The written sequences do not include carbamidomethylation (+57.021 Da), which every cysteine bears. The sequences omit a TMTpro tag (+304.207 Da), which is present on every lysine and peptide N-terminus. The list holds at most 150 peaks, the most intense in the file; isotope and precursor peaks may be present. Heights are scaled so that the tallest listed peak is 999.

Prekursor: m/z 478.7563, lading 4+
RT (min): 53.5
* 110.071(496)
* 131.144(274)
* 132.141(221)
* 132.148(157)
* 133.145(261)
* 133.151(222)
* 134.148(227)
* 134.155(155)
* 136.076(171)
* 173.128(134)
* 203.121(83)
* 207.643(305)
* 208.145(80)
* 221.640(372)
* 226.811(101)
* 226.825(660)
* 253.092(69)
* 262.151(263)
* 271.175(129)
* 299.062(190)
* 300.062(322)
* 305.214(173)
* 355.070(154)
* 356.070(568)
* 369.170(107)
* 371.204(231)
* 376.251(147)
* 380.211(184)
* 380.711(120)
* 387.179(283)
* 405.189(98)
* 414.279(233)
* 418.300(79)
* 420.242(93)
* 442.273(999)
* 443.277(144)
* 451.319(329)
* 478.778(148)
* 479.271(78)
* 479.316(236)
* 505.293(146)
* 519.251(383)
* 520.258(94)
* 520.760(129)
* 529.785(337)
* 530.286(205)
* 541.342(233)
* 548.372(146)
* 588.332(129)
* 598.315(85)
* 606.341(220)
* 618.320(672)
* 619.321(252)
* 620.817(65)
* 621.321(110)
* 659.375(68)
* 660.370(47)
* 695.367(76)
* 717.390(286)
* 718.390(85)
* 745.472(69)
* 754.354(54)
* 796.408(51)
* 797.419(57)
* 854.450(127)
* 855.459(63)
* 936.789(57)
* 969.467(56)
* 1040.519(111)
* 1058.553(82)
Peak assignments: b(1)+ 442.27, y(5)+ 618.32, imm H 110.07, y(4)+ 519.25, b(1)++ 221.64, b(7)++ 529.79, y(6)+ 717.39, tag reporter 131.14, y(2)+ 262.15, tag reporter 133.15, y(5)+ isotope 619.32, a(1)+ 414.28, b(2)+ 541.34, b(4)-H2O++ 371.20, tag reporter 134.15, tag reporter 133.15, tag reporter 132.14, b(7)++ isotope 530.29, b(4)++ 380.21, tag ion 305.21, tag reporter 132.15, tag reporter 134.16, b(1)+ isotope 443.28, b(2)++ 271.18, y(9)++ 520.76, y(7)+ 854.45, b(4)++ isotope 380.71, y(9)+ 1040.52, y(4)+ isotope 520.26, y(6)+ isotope 718.39, b(8)++ 598.32, b(7)+ 1058.55, internal-DH 253.09, y(11)++ 620.82, y(7)+ isotope 855.46, y(8)+ 969.47
Hits:
#1 HVMSIADHVVQESR: secure
Bonds covered: 11 of 13

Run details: Enzyme used for proteolysis: trypsin. MS/MS acquired on Orbitrap Fusion Lumos.